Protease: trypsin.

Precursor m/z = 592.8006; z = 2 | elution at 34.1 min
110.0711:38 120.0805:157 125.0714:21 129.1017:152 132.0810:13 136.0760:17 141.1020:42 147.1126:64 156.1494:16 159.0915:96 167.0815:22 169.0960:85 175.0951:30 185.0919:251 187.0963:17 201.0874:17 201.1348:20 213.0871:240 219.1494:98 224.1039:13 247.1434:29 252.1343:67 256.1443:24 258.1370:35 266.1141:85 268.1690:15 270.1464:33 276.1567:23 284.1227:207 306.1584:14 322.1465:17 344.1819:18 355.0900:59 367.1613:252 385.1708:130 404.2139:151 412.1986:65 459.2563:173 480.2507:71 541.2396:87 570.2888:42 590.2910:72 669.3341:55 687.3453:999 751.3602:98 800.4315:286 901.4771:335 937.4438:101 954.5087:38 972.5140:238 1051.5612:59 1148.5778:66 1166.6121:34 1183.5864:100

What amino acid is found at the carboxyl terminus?
Lysine [K].

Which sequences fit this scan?
* DPATLPWGAEK, 99%

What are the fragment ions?
129.1017,y1-H2O
141.1020,int. PA-CO
147.1126,y1
159.0915,immonium W
169.0960,int. PA
185.0919,a2
201.0874,int. AE
213.0871,b2
252.1343,int. PAT-H2O
266.1141,b3-H2O
270.1464,int. PAT
276.1567,y2
284.1227,b3
367.1613,b4-H2O
385.1708,b4
404.2139,y4
412.1986,int. PWGA
541.2396,int. PWGAE
590.2910,y5
669.3341,y6-H2O
687.3453,y6
800.4315,y7
901.4771,y8
954.5087,y9-H2O
972.5140,y9
1051.5612,y10-H2O